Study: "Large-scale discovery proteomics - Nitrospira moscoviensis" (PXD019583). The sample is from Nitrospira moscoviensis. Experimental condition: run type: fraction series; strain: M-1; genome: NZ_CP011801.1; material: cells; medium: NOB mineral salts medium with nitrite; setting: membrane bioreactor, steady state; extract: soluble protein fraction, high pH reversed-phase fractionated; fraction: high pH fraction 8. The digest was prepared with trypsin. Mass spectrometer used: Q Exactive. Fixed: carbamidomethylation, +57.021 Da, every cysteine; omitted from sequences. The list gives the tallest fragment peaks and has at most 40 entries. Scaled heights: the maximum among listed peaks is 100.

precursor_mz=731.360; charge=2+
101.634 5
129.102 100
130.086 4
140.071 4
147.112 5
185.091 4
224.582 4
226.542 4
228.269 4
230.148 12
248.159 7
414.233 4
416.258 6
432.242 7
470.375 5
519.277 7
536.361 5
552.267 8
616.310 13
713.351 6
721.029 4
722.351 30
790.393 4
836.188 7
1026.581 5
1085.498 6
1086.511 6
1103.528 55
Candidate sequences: {"ETKPTDRDSPSTK": "secure, 99%"}
Modifications: none
Cleavages seen: 7 of 12
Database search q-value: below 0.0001
Protein: Guanylate kinase (gmk, A0A0K2GC13)
Protein's organism: Nitrospira moscoviensis
Observed mass: 1460.705 Da
Peak identities:
ion	m/z
y1-H2O	129.10
y1-NH3	130.09
y1	147.11
int SP	185.09
y2-H2O	230.15
y2	248.16
y4-H2O	414.23
y4	432.24
y5	519.28
y10^2	552.27
y11^2	616.31
prec-H2O^2	722.35
y7	790.39
y10-NH3	1086.51
y10	1103.53